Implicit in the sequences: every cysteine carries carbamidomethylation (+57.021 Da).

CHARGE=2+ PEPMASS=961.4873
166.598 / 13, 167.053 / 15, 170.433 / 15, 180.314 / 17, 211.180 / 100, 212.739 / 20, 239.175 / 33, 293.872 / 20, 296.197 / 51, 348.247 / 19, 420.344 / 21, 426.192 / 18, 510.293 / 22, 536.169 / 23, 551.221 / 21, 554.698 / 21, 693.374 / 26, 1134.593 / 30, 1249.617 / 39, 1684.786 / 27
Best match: [Delta:H(2)C(2)]-LVGVDYDVINDFRENK, 40%; alternatively something unlisted, 60%
Neutral mass: 1920.960 Da
Peak labels:
211.180 a2
239.175 b2
296.197 b3
510.293 b5
693.374 y5
1134.593 y9
1249.617 y10

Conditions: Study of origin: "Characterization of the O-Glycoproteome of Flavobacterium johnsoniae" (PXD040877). The origin of the sample is Flavobacterium johnsoniae UW101. Sample conditions: strain: UW101; extract: SDS-PAGE gel bands, trypsin digest. Protein cleavage by trypsin. Recorded on Orbitrap Fusion Lumos.